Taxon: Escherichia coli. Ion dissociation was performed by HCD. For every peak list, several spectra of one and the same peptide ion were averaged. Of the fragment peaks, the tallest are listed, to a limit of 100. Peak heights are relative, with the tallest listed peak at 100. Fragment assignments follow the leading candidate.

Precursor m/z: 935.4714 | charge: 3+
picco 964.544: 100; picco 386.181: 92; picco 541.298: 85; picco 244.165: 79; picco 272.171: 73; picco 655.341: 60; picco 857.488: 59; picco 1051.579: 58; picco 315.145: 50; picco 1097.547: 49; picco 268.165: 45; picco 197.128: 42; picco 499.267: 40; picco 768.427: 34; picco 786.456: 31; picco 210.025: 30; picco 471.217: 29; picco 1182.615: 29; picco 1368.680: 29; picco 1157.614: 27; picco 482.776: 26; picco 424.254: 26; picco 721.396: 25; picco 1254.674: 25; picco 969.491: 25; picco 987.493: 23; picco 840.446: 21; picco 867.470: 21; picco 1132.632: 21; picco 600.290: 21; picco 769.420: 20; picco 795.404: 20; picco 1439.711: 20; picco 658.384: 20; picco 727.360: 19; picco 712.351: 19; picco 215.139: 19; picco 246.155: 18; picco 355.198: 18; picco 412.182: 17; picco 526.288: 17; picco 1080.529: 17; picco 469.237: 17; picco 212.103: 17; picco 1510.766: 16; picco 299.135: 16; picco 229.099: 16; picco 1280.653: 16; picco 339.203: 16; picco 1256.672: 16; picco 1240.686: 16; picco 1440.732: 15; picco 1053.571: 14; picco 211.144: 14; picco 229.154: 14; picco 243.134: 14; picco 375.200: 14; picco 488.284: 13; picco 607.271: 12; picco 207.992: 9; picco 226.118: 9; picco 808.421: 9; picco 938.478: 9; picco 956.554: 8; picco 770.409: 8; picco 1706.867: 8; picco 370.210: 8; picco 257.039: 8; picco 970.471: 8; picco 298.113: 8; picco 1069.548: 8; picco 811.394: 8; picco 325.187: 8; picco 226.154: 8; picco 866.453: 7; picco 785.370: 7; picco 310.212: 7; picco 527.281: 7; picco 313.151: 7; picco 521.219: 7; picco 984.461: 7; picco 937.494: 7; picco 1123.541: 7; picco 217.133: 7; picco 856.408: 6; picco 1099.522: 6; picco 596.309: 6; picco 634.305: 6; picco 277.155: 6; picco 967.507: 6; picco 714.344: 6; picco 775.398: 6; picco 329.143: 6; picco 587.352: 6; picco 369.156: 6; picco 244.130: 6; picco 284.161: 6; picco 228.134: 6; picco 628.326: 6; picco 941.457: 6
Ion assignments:
  964.544 y9
  386.181 b3
  541.298 y5
  244.165 y2
  655.341 y6
  1051.579 y10
  315.145 b2
  268.165 internal PVA
  197.128 internal PV
  499.267 b4
  768.427 y7
  1182.615 y11
  1368.680 y13
  482.776 y9 2+
  424.254 internal PVIN
  969.491 b8
  840.446 b7
  769.420 y7 M+1
  1439.711 y14
  727.360 b6
  215.139 internal LE-CO
  355.198 y3-H2O
  412.182 internal NPAE
  526.288 y10 2+
  1080.529 b9-H2O
  212.103 internal NP
  1510.766 y15
  229.099 internal PM
  339.203 internal PVAA
  1440.732 y14 M+1
  211.144 internal LP
  243.134 internal LE
  1706.867 y17
  298.113 b2-NH3
  325.187 internal INP
  226.154 y2-H2O
  310.212 internal PVI
  596.309 b5
  329.143 internal AAGE
  369.156 b3-NH3
  284.161 internal SPV
  228.134 internal IN
Sequence: WQALPMLEQ(+0.98)PVAAGEMSPVINPAEPK (prob. 0.99)
Modifications: deamidation on Q9
Monoisotopic mass: 2803.3925 Da
Source protein: Bifunctional protein PutA (putA, P09546)
Location: 645-670
Organism: Escherichia coli
Residues whose order the peaks leave open: W1-Q2, P10-V11, G14-E15, P18-V19, P22-E24, P25-K26